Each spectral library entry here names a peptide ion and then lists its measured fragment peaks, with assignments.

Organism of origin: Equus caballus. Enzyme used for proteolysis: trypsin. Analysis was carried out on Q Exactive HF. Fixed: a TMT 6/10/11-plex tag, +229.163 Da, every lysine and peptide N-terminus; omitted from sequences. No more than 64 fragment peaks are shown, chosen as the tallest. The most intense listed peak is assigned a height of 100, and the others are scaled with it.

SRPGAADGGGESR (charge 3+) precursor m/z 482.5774
110.072	59	?
112.087	24	imm. R-NH3
114.128	11	?
115.087	20	?
116.071	51	?
118.086	12	?
146.081	25	?
154.086	36	?
158.092	34	y(1)-NH3
159.076	8	?
170.120	29	?
172.097	21	?
173.128	16	?
175.119	69	y(1)
178.050	13	?
184.118	13	?
197.128	26	?
205.642	8	?
213.353	41	?
213.362	10	?
230.170	54	intact tag
237.155	15	b(2)(2+)
245.124	22	y(2)-NH3
248.180	81	?
262.151	100	y(2)
272.134	9	?
277.169	9	b(3)-NH3(2+)
288.192	9	?
289.161	17	?
302.987	18	?
335.713	14	?
367.229	17	?
371.233	11	?
376.275	23	?
406.750	14	?
412.183	10	internal PGAAD
431.281	12	?
442.743	68	b(7)(2+)
448.215	11	y(4)
450.251	25	?
456.276	29	b(2)-NH3
471.253	10	b(8)(2+)
471.776	10	?
476.577	13	precursor-H2O(3+)
499.765	19	b(9)(2+)
505.236	17	y(5)
514.277	19	?
528.275	43	b(10)(2+)
545.231	8	y(6)-NH3
562.258	93	y(6)
578.799	53	?
592.796	53	b(11)(2+)
610.351	55	b(4)-NH3
622.314	11	?
644.306	19	?
644.805	51	?
653.393	8	?
659.272	8	y(7)-H2O
677.284	38	y(7)
681.389	28	b(5)-NH3
727.349	9	?
748.320	26	y(8)
876.377	13	y(10)
973.435	22	y(11)
Probability: 0.99